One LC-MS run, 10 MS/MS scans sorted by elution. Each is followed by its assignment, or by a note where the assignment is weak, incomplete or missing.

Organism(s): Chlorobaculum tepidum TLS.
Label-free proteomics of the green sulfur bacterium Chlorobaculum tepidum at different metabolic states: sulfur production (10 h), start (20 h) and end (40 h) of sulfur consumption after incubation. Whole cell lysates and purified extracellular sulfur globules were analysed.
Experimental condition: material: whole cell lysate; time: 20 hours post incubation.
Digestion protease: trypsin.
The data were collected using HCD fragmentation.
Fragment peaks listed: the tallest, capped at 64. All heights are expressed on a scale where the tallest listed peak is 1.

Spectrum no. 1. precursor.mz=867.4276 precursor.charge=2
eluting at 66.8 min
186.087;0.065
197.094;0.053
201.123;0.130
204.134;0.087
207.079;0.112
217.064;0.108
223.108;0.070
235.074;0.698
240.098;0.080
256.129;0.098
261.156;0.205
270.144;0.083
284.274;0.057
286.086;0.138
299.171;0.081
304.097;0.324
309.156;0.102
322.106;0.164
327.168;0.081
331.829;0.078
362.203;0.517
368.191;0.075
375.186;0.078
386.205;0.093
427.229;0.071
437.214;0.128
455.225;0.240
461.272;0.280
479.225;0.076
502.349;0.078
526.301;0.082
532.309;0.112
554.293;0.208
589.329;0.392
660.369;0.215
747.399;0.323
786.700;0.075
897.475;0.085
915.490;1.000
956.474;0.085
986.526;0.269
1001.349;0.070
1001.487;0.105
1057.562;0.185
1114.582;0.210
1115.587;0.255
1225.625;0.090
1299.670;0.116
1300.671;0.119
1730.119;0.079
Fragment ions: nothing assigned
Top hit: unassigned
Observed mass: 1732.841 Da

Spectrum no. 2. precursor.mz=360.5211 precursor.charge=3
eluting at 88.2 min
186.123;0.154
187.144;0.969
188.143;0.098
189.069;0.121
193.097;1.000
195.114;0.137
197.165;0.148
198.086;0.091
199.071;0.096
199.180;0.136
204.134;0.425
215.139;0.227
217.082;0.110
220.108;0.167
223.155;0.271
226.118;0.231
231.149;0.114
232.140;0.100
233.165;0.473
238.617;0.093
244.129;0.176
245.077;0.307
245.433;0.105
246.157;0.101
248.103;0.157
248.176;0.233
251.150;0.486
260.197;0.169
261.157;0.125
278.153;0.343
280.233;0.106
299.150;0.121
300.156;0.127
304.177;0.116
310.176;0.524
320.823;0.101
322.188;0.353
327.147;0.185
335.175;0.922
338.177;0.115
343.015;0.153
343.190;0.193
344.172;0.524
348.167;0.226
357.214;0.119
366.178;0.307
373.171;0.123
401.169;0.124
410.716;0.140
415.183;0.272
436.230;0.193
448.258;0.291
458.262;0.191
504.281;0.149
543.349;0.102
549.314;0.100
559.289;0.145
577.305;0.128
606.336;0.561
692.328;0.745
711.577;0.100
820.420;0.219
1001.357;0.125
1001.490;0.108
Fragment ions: nothing assigned
Top hit: no confident match
Observed mass: 1078.541 Da
Seems to contain ions of: FLKDELGMK, 3+, precursor 360.86. Ions: 278.153 is y2 | 335.175 is y3 | 448.258 is y4 | 504.281 is b4 | 577.305 is y5 | 692.328 is y6 | 820.420 is y7

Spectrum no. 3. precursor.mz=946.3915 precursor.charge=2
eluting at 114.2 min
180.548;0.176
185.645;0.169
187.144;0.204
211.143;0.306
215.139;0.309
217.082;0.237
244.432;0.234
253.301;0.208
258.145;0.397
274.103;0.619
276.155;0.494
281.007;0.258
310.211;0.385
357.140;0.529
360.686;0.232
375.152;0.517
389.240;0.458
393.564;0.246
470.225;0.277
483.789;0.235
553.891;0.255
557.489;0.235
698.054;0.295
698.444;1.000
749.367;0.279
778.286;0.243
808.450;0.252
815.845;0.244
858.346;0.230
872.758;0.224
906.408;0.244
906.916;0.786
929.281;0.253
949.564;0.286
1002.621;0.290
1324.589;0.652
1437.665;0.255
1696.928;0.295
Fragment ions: nothing assigned
Top hit: no confident match
Observed mass: 1890.768 Da

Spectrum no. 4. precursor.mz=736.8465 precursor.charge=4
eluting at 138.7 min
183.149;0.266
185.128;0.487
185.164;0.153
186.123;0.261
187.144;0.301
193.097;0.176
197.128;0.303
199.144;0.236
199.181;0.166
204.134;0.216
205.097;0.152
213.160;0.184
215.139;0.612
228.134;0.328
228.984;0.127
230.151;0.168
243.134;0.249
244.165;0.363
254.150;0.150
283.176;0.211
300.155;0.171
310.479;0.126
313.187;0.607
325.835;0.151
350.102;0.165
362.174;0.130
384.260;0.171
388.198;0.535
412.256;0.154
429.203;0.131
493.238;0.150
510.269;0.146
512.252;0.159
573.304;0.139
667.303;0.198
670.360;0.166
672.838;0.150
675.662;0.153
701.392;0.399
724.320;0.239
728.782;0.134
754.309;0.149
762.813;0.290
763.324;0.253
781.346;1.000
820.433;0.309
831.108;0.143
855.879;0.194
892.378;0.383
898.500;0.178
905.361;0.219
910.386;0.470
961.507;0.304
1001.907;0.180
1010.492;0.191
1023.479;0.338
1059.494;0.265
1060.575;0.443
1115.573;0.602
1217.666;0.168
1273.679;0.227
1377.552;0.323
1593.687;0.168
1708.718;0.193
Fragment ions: nothing assigned
Top hit: no confident match
Observed mass: 2943.357 Da

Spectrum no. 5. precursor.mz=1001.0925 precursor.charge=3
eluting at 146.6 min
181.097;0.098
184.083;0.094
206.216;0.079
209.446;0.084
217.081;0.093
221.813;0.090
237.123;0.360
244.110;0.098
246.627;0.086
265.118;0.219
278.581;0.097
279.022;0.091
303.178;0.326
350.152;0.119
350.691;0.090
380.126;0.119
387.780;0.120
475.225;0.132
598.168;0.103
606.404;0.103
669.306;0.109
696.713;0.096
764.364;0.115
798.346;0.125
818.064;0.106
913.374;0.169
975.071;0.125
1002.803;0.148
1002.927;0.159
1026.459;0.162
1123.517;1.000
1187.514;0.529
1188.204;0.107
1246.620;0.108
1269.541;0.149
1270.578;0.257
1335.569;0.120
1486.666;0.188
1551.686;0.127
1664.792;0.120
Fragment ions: nothing assigned
Top hit: none found
Observed mass: 3000.256 Da

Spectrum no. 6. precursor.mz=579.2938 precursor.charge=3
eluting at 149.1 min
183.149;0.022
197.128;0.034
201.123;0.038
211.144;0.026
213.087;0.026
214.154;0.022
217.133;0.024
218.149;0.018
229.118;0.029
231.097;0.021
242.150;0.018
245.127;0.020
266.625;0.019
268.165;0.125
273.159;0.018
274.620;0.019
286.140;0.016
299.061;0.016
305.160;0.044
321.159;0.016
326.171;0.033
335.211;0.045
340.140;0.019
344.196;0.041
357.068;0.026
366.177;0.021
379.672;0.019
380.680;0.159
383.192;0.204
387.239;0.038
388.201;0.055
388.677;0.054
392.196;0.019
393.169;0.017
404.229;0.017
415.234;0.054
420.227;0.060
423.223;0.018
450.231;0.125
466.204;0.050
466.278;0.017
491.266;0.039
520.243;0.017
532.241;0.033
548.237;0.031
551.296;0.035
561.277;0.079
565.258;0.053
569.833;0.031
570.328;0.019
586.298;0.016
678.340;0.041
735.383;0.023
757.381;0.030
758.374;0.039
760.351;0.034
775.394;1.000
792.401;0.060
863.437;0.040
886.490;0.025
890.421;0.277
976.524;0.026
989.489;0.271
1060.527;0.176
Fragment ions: nothing assigned
Top hit: unknown
Observed mass: 1734.860 Da

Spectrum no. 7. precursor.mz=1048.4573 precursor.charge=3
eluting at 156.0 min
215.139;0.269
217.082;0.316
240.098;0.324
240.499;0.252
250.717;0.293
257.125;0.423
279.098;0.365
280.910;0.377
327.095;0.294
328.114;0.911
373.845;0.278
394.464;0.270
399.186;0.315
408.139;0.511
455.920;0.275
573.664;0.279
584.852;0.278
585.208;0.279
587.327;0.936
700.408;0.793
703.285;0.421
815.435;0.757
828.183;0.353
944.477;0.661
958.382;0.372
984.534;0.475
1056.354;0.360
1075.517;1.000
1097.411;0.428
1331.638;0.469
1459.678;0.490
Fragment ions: nothing assigned
Top hit: no reliable match
Observed mass: 3142.350 Da
Seems to contain ions of: YDEISEEM(ox)MPDDVLQQQMEDLGQQVR, 3+, precursor 1048.13. Ions: 279.098 is b2 | 408.139 is b3 | 587.327 is y5 | 700.408 is y6 | 815.435 is y7 | 944.477 is y8 | 1075.517 is y9 | 1331.638 is y11

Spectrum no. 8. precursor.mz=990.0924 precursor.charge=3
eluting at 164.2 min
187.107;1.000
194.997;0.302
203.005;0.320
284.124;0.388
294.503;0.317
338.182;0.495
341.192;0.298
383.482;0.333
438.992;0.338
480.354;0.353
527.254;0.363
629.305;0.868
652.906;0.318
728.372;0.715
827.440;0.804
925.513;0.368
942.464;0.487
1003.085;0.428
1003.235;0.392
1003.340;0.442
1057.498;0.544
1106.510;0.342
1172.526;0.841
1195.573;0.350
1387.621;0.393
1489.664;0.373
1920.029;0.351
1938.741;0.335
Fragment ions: nothing assigned
Top hit: unidentified
Observed mass: 2967.255 Da
Seems to contain ions of: DVSYFGDADQFSFTGSADDDVVYQYR, 3+, precursor 989.76. Ions: 338.182 is y2 | 629.305 is y4 | 728.372 is y5 | 827.440 is y6 | 942.464 is y7 | 1057.498 is y8 | 1172.526 is y9 | 1387.621 is y12

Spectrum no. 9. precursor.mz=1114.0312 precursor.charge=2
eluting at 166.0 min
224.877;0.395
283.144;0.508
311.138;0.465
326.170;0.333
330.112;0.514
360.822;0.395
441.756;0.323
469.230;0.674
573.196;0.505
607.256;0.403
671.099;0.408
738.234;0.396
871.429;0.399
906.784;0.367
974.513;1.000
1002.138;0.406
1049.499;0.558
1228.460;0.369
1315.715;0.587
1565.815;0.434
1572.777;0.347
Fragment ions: nothing assigned
Top hit: no peptide assigned
Observed mass: 2226.048 Da

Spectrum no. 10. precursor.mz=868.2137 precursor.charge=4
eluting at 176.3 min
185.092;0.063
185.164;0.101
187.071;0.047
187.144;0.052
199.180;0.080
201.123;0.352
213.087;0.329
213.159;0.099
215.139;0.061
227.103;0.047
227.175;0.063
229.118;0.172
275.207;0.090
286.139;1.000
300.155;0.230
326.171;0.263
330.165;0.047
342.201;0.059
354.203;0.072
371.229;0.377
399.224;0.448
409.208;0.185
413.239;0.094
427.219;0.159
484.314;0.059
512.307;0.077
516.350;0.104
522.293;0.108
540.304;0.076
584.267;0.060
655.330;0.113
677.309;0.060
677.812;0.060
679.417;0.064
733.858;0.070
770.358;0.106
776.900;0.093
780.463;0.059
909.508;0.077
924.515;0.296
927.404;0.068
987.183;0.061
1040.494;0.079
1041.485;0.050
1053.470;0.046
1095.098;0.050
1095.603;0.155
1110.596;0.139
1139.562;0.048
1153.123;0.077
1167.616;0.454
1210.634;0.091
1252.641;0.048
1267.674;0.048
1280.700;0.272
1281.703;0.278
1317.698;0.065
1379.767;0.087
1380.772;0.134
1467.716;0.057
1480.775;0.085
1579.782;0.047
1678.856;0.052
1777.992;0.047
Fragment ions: nothing assigned
Top hit: unknown
Observed mass: 3468.826 Da